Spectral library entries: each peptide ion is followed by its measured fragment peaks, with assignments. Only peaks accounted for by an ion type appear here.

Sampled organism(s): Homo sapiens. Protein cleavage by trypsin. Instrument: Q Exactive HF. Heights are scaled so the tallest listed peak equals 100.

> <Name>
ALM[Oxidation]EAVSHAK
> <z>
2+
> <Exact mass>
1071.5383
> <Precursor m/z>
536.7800
Ion m/z | Rel. Int. (%) | annotation
102.056 | 12.1 | Imm-E
110.072 | 27.6 | Imm-H
129.102 | 100.0 | y1-H2O
130.087 | 37.8 | y1-NH3
147.113 | 63.7 | y1
157.134 | 67.9 | a2
200.138 | 13.4 | y2-H2O
218.150 | 12.1 | y2
355.212 | 19.2 | y3
442.243 | 21.1 | y4
541.316 | 14.7 | y5
612.338 | 20.3 | y6
723.380 | 14.7 | y7-H2O
741.386 | 44.4 | y7
824.424 | 45.9 | y8-CH4SO
Estimated confidence: 0.90